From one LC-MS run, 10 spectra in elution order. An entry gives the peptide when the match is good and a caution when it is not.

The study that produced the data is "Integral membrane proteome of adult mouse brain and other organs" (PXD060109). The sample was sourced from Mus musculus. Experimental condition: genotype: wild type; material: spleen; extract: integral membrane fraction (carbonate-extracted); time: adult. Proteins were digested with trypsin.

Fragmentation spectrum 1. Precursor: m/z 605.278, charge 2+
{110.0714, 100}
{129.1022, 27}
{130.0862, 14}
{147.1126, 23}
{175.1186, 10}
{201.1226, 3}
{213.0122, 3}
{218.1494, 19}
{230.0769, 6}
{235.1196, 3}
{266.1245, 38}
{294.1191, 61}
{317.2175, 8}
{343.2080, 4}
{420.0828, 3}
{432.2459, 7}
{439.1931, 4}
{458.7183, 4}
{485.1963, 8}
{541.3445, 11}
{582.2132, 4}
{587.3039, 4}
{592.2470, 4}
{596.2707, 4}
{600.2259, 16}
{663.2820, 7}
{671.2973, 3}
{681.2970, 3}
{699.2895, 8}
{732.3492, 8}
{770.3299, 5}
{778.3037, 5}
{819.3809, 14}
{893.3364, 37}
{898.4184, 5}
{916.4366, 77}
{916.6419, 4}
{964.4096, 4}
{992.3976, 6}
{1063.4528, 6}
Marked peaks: 110.0714 (immonium H), 129.1022 (y1-H2O), 130.0862 (y1-NH3), 147.1126 (y1), 201.1226 (y2-NH3), 218.1494 (y2), 235.1196 (internal HP), 266.1245 (a3), 294.1191 (b3), 317.2175 (y3), 432.2459 (y4), 458.7183 (y10++), 485.1963 (internal PSGGAD), 592.2470 (b7), 596.2707 (precursor-H2O++), 663.2820 (b8), 732.3492 (y8), 778.3037 (b9), 819.3809 (y9), 893.3364 (b10), 898.4184 (y10-H2O), 916.4366 (y10), 964.4096 (a11), 992.3976 (b11), 1063.4528 (b12)
Suggested sequence: [Formyl]-GAHPSGGADDVAK
Certainty: favoured, 80%
Alternative assignments: none in contention

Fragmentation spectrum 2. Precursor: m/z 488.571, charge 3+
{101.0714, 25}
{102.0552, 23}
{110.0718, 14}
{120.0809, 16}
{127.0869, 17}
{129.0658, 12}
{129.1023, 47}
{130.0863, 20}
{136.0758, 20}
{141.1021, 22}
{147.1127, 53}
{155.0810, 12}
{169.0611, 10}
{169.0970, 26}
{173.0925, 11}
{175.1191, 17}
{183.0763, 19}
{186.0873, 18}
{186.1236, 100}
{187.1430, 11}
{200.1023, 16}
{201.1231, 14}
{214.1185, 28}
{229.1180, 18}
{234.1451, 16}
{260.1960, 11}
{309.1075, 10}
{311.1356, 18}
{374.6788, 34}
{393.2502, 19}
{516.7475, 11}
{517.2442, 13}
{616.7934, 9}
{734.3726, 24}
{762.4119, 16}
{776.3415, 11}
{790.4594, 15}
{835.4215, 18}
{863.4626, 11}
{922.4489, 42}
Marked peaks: 101.0714 (immonium Q), 102.0552 (immonium E), 129.1023 (y1-H2O), 130.0863 (y1-NH3), 147.1127 (y1), 186.1236 (a2), 214.1185 (b2), 517.2442 (y9-NH3++), 616.7934 (y11-H2O++), 734.3726 (y6), 835.4215 (y7), 922.4489 (y8)
Suggested sequence: NVEAQSTEEMVVK
Certainty: uncertain, 40%
Alternative assignments: none in contention

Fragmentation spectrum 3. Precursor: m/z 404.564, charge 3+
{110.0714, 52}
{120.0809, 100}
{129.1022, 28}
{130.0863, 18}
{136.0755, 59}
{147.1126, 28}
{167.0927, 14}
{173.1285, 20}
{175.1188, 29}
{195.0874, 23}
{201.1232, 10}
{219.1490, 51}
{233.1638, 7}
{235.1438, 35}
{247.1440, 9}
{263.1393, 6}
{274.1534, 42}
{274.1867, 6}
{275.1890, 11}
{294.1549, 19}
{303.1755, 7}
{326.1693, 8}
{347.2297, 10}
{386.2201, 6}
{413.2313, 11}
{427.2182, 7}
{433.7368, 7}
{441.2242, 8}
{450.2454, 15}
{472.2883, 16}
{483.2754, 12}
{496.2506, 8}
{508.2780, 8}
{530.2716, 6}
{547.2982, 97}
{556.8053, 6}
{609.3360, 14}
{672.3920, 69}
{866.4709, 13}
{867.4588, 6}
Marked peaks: 110.0714 (immonium H), 120.0809 (immonium F), 129.1022 (y1-H2O), 130.0863 (y1-NH3), 147.1126 (y1), 167.0927 (internal GH-CO), 173.1285 (internal TV-CO), 195.0874 (internal GH), 201.1232 (internal TV), 219.1490 (a2), 247.1440 (b2), 294.1549 (internal VGH), 326.1693 (internal PLD), 347.2297 (y3), 427.2182 (internal PLDT), 433.7368 (y8++), 441.2242 (internal FVGH), 483.2754 (y9++), 556.8053 (y10++), 672.3920 (y6), 866.4709 (y8)
Suggested sequence: VFVGHPLDTVK
Certainty: secure, 99%
Alternative assignments: none in contention
Modifications: none | Molecular formula: C57H90N14O15 | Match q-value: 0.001 | Source protein: Mitochondrial carnitine/acylcarnitine carrier protein (Slc25a20, Q9Z2Z6)

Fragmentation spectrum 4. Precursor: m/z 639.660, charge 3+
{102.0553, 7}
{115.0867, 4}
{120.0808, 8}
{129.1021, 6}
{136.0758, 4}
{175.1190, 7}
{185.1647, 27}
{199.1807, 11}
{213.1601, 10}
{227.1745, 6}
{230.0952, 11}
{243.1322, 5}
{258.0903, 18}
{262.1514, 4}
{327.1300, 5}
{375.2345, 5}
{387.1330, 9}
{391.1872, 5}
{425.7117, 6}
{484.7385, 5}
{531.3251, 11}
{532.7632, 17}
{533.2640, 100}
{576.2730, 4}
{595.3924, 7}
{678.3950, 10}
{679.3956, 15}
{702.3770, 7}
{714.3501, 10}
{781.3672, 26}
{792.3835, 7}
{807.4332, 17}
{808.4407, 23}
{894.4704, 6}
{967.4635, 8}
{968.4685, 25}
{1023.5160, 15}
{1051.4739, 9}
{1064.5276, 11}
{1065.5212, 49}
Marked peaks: 102.0553 (immonium E), 136.0758 (immonium Y), 175.1190 (y1), 185.1647 (a2), 213.1601 (b2), 391.1872 (y6++), 781.3672 (y6), 1023.5160 (b9)
Suggested sequence: VLS[Formyl]RPNAQELPSMYQR
Certainty: outside chance, 30%
Alternative assignments: none in contention

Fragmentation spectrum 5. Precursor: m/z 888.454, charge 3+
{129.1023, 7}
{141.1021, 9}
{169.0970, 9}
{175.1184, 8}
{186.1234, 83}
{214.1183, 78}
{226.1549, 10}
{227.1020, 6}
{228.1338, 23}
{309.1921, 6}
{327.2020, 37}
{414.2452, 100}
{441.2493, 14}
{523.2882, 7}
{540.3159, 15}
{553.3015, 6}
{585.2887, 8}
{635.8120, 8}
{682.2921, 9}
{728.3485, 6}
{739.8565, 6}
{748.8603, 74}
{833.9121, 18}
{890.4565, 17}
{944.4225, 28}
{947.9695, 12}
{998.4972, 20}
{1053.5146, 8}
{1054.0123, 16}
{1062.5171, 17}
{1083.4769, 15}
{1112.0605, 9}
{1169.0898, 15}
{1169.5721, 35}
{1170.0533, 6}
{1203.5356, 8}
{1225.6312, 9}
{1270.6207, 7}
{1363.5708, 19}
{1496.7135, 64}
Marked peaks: -
Suggested sequence: unknown

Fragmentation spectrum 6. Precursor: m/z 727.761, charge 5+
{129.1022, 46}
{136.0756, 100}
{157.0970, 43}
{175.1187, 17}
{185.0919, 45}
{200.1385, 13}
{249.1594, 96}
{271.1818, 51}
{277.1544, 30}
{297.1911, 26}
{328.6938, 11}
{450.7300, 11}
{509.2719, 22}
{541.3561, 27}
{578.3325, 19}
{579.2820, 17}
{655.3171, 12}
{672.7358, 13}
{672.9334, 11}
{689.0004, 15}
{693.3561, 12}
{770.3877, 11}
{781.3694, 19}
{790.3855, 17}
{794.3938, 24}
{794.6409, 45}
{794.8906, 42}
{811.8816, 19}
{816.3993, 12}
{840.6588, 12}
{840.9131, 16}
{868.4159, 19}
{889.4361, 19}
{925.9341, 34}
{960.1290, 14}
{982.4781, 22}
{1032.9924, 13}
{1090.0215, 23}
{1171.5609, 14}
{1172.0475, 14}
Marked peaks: 136.0756 (immonium Y), 157.0970 (internal PS-CO), 175.1187 (y1), 185.0919 (internal PS), 200.1385 (internal AK), 249.1594 (a2), 271.1818 (y4++), 277.1544 (b2), 297.1911 (internal PAK), 328.6938 (y5++), 450.7300 (y7++), 509.2719 (internal PAKPD), 541.3561 (y4), 578.3325 (internal PSPAKP), 579.2820 (y17+++), 655.3171 (y19+++), 689.0004 (y20+++), 781.3694 (y22+++), 811.8816 (y16++), 868.4159 (y17++), 889.4361 (y25+++), 925.9341 (y18++), 960.1290 (y27+++), 982.4781 (y19++), 1032.9924 (y20++), 1090.0215 (y21++), 1171.5609 (y22++)
Suggested sequence: YLPSPAKPDPNLYNTLDLN[Ammonia-loss]GGKGGPGDEDDPLRR
Certainty: outside chance, 35%
Alternative assignments: none in contention

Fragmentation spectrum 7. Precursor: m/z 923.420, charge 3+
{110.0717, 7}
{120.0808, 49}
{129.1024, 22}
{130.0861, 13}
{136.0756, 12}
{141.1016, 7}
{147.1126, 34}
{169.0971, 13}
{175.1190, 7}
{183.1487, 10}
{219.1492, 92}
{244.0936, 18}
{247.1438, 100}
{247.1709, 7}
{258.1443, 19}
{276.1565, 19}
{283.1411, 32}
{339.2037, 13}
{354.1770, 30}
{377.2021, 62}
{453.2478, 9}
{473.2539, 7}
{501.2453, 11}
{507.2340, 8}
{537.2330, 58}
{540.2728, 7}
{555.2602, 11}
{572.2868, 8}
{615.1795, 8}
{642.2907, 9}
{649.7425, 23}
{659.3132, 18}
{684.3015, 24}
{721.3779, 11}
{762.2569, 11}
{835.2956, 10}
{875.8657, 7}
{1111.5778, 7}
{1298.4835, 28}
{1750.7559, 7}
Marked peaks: 110.0717 (immonium H), 120.0808 (immonium F), 129.1024 (y1-H2O), 130.0861 (y1-NH3), 141.1016 (internal PA-CO), 147.1126 (y1), 169.0971 (internal PA), 219.1492 (a2), 247.1438 (b2), 258.1443 (y2-H2O), 276.1565 (y2), 283.1411 (internal PAN), 339.2037 (internal PLQ), 354.1770 (internal PANA), 377.2021 (y3), 453.2478 (internal PLQN), 501.2453 (internal PANAF), 537.2330 (y4), 615.1795 (internal PDNHC[Trioxidation]), 649.7425 (y10++), 684.3015 (y5), 835.2956 (y6), 875.8657 (y14++), 1298.4835 (y10)
Suggested sequence: FVLPANAFASPLQNPDNHC[Trioxidation]FC[Carbamidomethyl]TEK
Certainty: uncertain, 40%
Alternative assignments: none in contention

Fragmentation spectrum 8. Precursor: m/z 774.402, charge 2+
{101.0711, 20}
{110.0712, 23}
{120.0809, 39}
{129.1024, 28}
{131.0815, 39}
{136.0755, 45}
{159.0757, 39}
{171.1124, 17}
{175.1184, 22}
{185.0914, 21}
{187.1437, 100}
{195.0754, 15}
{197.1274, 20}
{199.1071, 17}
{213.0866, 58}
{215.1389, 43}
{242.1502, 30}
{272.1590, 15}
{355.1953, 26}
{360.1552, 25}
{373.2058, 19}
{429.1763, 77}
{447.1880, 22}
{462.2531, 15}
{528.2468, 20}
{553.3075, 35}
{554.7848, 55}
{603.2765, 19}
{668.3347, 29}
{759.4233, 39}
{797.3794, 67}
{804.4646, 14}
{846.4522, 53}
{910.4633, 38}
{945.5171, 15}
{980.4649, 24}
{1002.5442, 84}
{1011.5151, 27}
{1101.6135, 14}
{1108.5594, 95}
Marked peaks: 120.0809 (immonium F), 129.1024 (y1-H2O), 185.0914 (a2), 195.0754 (b2-H2O), 213.0866 (b2), 360.1552 (b3), 429.1763 (b4-H2O), 447.1880 (b4), 462.2531 (y4), 528.2468 (b5-H2O), 603.2765 (b6), 759.4233 (y7), 846.4522 (y8), 945.5171 (y9), 1002.5442 (y10), 1101.6135 (y11)
Suggested sequence: [Formyl]-SPFSVGVSPSLDLSK
Certainty: favoured, 80%
Alternative assignments: S[Formyl]PFSVGVSPSLDLSK (outside chance, 10%)
The doubt is over which residue is modified.
Source protein: Filamin-A (Flna, Q8BTM8)

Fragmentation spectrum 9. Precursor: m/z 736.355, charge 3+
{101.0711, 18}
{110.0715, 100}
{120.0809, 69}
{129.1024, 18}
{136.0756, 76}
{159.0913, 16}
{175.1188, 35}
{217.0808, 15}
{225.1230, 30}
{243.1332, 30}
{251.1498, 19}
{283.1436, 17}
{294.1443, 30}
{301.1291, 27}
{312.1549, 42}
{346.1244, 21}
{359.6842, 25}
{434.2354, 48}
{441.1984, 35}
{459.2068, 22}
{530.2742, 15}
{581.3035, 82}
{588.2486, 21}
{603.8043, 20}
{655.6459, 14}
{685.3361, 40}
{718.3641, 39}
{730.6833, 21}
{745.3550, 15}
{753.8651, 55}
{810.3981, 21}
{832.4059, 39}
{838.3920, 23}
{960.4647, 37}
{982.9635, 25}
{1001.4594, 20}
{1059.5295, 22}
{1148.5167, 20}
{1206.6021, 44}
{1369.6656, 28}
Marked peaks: 101.0711 (immonium Q), 110.0715 (immonium H), 120.0809 (immonium F), 136.0756 (immonium Y), 175.1188 (y1), 217.0808 (internal SE), 225.1230 (b2-H2O), 243.1332 (b2), 251.1498 (internal LH), 301.1291 (internal HY), 312.1549 (b3-H2O), 346.1244 (internal SEE), 359.6842 (y6++), 434.2354 (y4), 441.1984 (b4-H2O), 459.2068 (b4), 530.2742 (y9++), 581.3035 (y5), 588.2486 (b5), 603.8043 (y10++), 655.6459 (y16+++), 685.3361 (y11++), 718.3641 (y6), 730.6833 (precursor-NH3+++), 745.3550 (b12++), 753.8651 (y12++), 810.3981 (y13++), 832.4059 (y7), 838.3920 (b7), 960.4647 (y8), 982.9635 (y16++), 1001.4594 (b8), 1059.5295 (y9), 1148.5167 (b9), 1206.6021 (y10), 1369.6656 (y11)
Suggested sequence: [Formyl]-ITSEELHYFVQNHFTSAR
Certainty: probable, 85%
Alternative assignments: none in contention
Modifications: formylation on the N-terminus | Molecular formula: C99H143N27O31 | Source protein: Cytochrome b-c1 complex subunit 2, mitochondrial (Uqcrc2, Q9DB77)

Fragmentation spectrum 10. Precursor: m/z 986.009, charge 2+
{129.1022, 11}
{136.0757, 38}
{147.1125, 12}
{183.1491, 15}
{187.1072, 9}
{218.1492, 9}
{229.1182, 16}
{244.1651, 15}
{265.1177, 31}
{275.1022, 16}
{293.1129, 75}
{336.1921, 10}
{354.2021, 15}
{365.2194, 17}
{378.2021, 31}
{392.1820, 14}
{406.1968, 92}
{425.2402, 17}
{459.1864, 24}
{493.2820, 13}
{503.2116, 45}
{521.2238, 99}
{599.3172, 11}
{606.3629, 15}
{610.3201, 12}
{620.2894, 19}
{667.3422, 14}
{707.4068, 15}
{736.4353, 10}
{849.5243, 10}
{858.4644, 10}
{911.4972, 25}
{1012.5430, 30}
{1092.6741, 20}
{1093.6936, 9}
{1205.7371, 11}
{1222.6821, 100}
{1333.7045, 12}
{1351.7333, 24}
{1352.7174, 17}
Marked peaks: 129.1022 (y1-H2O), 136.0757 (immonium Y), 147.1125 (y1), 218.1492 (y2), 229.1182 (internal LD), 265.1177 (a2), 275.1022 (b2-H2O), 293.1129 (b2), 365.2194 (y3), 378.2021 (a3), 392.1820 (internal YLD), 406.1968 (b3), 493.2820 (y4), 503.2116 (b4-H2O), 521.2238 (b4), 606.3629 (y5), 620.2894 (b5), 707.4068 (y6), 911.4972 (y8), 1012.5430 (y9), 1222.6821 (y11), 1333.7045 (y12-H2O), 1351.7333 (y12)
Suggested sequence: [Formyl]-TYLDVEPITGFTLQFAK
Certainty: probable, 85%
Alternative assignments: none in contention
Modifications: formylation on the N-terminus | Molecular formula: C93H139N19O28 | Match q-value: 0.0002 | Source protein: Platelet glycoprotein 4 (Cd36, Q08857)